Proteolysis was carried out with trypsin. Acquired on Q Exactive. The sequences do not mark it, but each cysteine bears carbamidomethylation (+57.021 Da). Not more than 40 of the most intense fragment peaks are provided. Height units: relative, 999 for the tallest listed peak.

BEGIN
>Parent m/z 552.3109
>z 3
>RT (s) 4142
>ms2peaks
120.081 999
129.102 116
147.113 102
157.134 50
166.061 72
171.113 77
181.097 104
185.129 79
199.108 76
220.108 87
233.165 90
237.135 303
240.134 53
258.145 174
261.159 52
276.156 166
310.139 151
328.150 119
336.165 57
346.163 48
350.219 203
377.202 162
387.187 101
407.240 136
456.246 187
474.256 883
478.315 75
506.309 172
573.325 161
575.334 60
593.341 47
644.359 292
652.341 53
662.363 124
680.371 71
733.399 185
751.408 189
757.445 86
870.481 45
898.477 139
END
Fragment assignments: y1+ at 147.113, y2+ at 276.156, y3+ at 377.202, y4+ at 474.256, y5+ at 573.325, y6+ at 644.359, y7+ at 757.445, b2+ at 237.135, b3+ at 350.219, b4+ at 407.240, b5+ at 506.309, b6+ at 593.341, b7+ at 680.371, b8+ at 751.408, b9+ at 898.477, y1-H2O+ at 129.102, y2-H2O+ at 258.145, y4-H2O+ at 456.246, b6-H2O+ at 575.334, b7-H2O+ at 662.363, b8-H2O+ at 733.399, a5+ at 478.315, a9+ at 870.481, internal LA-CO at 157.134, internal LG at 171.113, internal PT-H2O at 181.097, internal LA at 185.129, internal PT at 199.108, internal FL-CO at 233.165, internal FL at 261.159, internal PTE-H2O at 310.139, internal PTE at 328.150, imm(F) at 120.081
Best candidate: VHLGVSSAFLAVPTEK, almost certain, 99%
Molecular formula: C76H123N19O22
Calculated monoisotopic mass: 1653.9090 Da
Mass error: +1.1 ppm
Explained intensity: 93%
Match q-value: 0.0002
Measured neutral mass: 1653.911 Da